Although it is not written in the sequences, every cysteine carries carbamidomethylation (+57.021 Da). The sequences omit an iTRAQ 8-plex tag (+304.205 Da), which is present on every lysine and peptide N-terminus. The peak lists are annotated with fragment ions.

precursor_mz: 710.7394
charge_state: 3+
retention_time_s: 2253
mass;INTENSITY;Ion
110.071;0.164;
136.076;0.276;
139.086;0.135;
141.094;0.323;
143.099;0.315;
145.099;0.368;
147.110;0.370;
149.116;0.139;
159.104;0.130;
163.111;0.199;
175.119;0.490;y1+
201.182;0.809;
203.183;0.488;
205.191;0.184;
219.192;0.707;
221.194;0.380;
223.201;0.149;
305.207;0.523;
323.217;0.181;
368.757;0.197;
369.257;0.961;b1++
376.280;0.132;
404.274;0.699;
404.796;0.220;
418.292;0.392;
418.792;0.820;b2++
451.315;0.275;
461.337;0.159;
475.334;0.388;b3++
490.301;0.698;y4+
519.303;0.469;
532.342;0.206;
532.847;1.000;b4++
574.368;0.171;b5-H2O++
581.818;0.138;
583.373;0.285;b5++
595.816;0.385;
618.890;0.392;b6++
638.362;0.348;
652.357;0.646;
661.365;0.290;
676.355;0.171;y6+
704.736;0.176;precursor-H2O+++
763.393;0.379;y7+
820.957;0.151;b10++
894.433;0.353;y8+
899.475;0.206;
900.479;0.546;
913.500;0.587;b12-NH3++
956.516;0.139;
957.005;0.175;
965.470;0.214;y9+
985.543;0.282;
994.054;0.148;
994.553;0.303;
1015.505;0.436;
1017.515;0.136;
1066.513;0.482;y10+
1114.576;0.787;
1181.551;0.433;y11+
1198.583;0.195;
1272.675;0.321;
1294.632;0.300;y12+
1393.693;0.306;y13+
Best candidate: KVIDTAMSADTTIR - very high
Modified residues: only the fixed ones
Chemical formula: C77[13C]14H160N24[15N]2O29S
Calculated monoisotopic mass: 2129.1976 Da
Precursor error: -0.6 ppm
Cleavages seen: 10 of 13
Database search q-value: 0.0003

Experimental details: The origin of the sample is Penaeus vannamei. Recorded for this sample: material: hepatopancreas; treatment: white spot syndrome virus infection; time: 12 h post infection. For digestion, trypsin was used. Measured on Q Exactive HF.